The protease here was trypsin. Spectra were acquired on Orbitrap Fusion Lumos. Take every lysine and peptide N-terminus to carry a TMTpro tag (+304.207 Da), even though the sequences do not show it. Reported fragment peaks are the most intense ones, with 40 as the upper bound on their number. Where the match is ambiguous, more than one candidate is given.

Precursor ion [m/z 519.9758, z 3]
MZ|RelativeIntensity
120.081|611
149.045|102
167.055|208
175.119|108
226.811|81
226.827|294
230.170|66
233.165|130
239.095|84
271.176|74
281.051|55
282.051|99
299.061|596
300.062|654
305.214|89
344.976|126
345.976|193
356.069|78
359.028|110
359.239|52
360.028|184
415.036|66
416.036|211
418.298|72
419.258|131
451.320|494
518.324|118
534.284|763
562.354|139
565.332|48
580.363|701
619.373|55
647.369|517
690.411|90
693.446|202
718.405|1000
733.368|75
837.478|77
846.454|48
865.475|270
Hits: {"NDLAFLEK": 0.99}
Formula: C59[13C]14H118N12[15N]4O20
Precursor error: -0.2 ppm
Backbone bonds with an ion: 7 of 7
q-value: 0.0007
Precursor neutral mass: 1556.906 Da
Peak identities: {"120.081": "imm. F", "305.214": "tag ion", "419.258": "b(1)", "451.320": "y(1)", "534.284": "b(2)", "562.354": "y(2)-H2O", "580.363": "y(2)", "619.373": "a(3)", "647.369": "b(3)", "690.411": "a(4)", "693.446": "y(3)", "718.405": "b(4)", "837.478": "a(5)", "865.475": "b(5)"}